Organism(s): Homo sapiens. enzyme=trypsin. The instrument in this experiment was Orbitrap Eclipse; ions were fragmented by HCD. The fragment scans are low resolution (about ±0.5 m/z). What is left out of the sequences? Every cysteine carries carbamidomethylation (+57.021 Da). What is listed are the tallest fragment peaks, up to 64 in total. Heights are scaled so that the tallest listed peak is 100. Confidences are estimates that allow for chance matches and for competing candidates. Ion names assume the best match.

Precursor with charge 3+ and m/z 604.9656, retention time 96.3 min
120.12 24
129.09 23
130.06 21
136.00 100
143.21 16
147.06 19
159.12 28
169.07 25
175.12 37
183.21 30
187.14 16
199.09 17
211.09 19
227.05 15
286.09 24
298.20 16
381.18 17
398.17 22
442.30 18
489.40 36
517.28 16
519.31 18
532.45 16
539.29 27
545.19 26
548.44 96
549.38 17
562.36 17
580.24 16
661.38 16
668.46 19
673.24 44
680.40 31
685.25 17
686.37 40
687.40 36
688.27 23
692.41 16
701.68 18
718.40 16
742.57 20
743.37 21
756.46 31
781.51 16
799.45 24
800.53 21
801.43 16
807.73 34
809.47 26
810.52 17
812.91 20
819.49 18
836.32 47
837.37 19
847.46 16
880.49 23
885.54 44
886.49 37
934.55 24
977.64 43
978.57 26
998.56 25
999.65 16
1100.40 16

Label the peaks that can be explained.
ion	m/z
Imm-Y	136.00
b7	836.32
b6	673.24
y9	977.64
y9 2+	489.40
y6	680.40
y13-H2O 2+	756.46
y7	809.47
b5	545.19
y9 13C	978.57
Imm-F	120.12
y8	880.49
y1-H2O	129.09
b4	398.17
b14-H2O 2+	743.37
b7 13C	837.37
y1	147.06
y7 13C	810.52
y3	381.18

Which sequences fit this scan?
DPANFQYPAESVLAYK [high, 99%]

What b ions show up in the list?
b4, b5, b6 and b7.